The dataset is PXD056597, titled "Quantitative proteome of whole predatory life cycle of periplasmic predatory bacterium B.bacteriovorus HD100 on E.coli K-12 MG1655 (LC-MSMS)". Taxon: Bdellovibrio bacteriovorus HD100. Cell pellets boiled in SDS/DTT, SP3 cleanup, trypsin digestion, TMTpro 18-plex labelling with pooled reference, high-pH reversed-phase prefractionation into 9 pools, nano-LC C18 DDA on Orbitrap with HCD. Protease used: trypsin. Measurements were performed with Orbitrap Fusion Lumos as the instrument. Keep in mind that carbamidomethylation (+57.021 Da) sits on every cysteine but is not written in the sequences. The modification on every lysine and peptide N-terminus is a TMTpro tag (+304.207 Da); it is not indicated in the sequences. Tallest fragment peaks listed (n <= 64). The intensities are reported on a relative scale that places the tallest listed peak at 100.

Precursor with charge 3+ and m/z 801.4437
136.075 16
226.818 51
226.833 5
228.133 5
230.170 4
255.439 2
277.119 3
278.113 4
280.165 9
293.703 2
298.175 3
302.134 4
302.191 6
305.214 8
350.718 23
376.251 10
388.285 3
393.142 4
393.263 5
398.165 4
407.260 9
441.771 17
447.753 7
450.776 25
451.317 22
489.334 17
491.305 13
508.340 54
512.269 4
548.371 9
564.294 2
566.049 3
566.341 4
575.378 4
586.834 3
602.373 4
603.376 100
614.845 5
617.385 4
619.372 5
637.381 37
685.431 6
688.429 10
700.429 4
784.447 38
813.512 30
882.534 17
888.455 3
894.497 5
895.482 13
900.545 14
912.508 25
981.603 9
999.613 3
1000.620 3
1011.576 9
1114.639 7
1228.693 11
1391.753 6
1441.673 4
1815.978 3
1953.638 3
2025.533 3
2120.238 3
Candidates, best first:
1) ALNPLSVDGGYVQFEGK (very high, 99%)
Molecular formula: C97[13C]14H174N22[15N]4O32
Calculated mass: 2401.3139 Da
Protein's organism: Bdellovibrio bacteriovorus
Observed mass: 2401.309 Da
Peaks accounted for:
136.075	imm(Y)
228.133	int LN
277.119	int FE
278.113	int GGY
280.165	int PLS-H2O
298.175	int PLS
302.134	int SVD
305.214	whole tag
376.251	b1
393.142	int DGGY
447.753	y5-H2O(2+)
451.317	y1
489.334	b2
508.340	y2
512.269	int PLSVD
575.378	a3
603.376	b3
619.372	y3-H2O
637.381	y3
700.429	b4
784.447	y4
813.512	b5
882.534	b6-H2O
894.497	y5-H2O
895.482	y5-NH3
900.545	b6
912.508	y5
981.603	b7-H2O
999.613	b7
1000.620	b7 M+1
1011.576	y6
1114.639	b8
1391.753	b11